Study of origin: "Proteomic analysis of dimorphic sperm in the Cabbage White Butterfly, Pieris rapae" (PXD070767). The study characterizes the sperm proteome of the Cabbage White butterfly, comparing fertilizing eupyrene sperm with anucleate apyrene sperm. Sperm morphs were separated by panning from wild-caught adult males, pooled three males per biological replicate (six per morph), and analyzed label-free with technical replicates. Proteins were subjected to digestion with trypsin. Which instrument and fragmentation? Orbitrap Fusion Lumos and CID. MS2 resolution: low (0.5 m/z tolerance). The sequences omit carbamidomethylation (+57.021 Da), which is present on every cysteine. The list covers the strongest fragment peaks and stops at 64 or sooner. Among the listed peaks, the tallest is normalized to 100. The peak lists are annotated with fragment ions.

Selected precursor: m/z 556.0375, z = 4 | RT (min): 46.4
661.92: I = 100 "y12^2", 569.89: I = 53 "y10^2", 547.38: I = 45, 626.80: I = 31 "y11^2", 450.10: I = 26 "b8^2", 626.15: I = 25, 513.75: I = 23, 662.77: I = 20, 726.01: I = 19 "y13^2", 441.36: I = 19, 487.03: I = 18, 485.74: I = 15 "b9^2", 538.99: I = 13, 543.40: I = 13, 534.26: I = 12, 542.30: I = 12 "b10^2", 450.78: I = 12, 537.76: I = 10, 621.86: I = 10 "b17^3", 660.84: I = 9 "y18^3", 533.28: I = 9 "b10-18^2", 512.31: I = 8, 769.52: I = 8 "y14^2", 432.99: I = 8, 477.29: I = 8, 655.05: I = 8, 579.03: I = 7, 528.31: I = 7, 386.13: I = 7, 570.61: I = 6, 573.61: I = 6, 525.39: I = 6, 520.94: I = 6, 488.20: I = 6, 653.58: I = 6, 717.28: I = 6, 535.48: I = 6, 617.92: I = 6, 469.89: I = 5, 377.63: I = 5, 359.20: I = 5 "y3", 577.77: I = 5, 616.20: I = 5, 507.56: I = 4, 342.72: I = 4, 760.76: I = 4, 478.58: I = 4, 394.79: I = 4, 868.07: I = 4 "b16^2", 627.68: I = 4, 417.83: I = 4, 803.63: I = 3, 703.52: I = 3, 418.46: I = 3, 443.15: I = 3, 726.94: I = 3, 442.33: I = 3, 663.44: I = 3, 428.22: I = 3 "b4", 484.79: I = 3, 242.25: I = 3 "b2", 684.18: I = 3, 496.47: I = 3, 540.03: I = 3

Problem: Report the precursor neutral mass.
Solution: By the relation M = (m/z − 1.00728) × 4, M is 2220.121 Da.

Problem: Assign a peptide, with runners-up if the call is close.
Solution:
  LKDAQQSQAIAEHNAEQLAR 0.99

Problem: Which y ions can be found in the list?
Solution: y3, y10, y11, y12, y13, y14 and y18.

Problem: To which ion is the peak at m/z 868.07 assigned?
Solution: m/z 868.07 is b16^2: the first 16 residues (LKDAQQSQAIAEHNAE), charge 2+.

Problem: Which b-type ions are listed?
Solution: b2, b4, b8, b9, b10, b16 and b17.

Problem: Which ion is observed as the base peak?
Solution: m/z 661.92 is identified as y12^2, representing the last 12 residues (AIAEHNAEQLAR), charge 2+.